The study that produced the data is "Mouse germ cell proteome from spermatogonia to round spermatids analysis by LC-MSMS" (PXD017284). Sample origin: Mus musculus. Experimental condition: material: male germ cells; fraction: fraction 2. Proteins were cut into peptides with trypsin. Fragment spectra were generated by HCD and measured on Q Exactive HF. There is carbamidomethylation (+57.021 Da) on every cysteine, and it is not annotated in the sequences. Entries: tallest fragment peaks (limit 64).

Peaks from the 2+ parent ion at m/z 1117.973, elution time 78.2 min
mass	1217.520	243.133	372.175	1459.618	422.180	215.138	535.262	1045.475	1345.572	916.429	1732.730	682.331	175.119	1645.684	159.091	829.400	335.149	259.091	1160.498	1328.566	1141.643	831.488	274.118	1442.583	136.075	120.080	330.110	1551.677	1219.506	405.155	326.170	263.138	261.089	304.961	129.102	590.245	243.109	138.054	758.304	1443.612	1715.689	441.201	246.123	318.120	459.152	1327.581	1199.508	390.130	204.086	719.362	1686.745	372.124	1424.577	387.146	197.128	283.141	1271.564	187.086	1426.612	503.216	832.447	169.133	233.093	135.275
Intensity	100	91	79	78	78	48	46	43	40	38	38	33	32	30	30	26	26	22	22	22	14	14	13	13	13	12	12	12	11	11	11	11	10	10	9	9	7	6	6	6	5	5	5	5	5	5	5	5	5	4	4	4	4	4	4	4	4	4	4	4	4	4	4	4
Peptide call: LEEMSWNQGDESFFLSCR
ID confidence: 99%
Matched intensity: 82%
Neutral mass: 2233.931 Da
Residues the ladder does not order: L1-E2
Interpreted peaks:
120.080	immonium F
159.091	immonium W
175.119	y1
215.138	a2
233.093	EM-CO internal
243.109	NQ internal
243.133	b2
246.123	SW-CO internal
259.091	EE internal
261.089	EM internal
274.118	SW internal
318.120	y2-NH3
335.149	y2
372.124	EEM-H2O internal
372.175	b3
390.130	EEM internal
405.155	y3-NH3
422.180	y3
503.216	b4
535.262	y4
590.245	b5
682.331	y5
829.400	y6
916.429	y7
1045.475	y8
1160.498	y9
1199.508	y10-H2O
1217.520	y10
1345.572	y11
1442.583	y12-NH3
1459.618	y12
1645.684	y13
1715.689	y14-NH3
1732.730	y14